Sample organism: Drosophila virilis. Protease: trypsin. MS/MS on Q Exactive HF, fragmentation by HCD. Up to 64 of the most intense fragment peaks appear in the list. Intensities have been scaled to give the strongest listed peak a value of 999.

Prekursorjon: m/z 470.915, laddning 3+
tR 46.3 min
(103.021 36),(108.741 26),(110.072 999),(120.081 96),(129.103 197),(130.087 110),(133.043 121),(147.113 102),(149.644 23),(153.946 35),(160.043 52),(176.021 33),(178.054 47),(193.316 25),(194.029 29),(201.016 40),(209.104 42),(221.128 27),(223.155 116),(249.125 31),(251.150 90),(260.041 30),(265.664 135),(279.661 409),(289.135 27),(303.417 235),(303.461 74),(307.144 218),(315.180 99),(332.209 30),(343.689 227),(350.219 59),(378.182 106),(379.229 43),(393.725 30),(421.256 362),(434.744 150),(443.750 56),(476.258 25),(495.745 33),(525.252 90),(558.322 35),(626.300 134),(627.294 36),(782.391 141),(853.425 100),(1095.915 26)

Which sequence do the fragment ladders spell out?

With a charge of 3+, the precursor at m/z 470.915 amounts to 1409.723 Da as a neutral molecule.

y-ion ladder, read starting at the C-terminus, from H2O plus a proton (19.018):
y1 147.113: +128.095 = K
y2 307.144: +160.031 = C(+57.02)
y3 378.182: +71.038 = A
y4 525.252: +147.070 = F
y5 626.300: +101.048 = T
y? 782.391: +156.091 = perhaps R, or G + V (order unknown)
y? 853.425: +71.034 = A
From the final y ion to the full peptide (MH+): 557.31 = residues left unassigned

Stepping through the b ions from the N-terminus, beginning from a proton (1.007):
b2 251.150: +250.143 = perhaps H + L/I (order unknown)
b3 350.219: +99.069 = V
b4 421.256: +71.037 = A
b5 558.322: +137.066 = H

So far the sequence reads [250.143 Da]VAHA[156.091 Da]TFAC[Carbamidomethyl]K, with masses in place of the unread parts.

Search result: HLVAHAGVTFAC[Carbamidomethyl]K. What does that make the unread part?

HL accounts for the 250.143 gap (calc. 250.143).
GV accounts for the 156.091 gap (calc. 156.090).
The peptide's calculated mass is 1409.724 Da.

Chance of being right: 99%
Fragment ions: 147.11 y1; 307.14 y2; 378.18 y3; 525.25 y4; 626.30 y5; 782.39 y7; 853.43 y8; 495.75 y9(2+); 251.15 b2; 350.22 b3; 421.26 b4; 558.32 b5; 279.66 b5(2+); 315.18 b6(2+); 343.69 b7(2+); 443.75 b9(2+); 129.10 y1-18; 130.09 y1-17; 289.14 y2-18; 332.21 b3-18; 434.74 b9-18(2+); 223.16 a2; 209.10 internal AH; 221.13 internal TF-28; 249.13 internal TF; 110.07 immonium H; 120.08 immonium F; 133.04 immonium C(cam)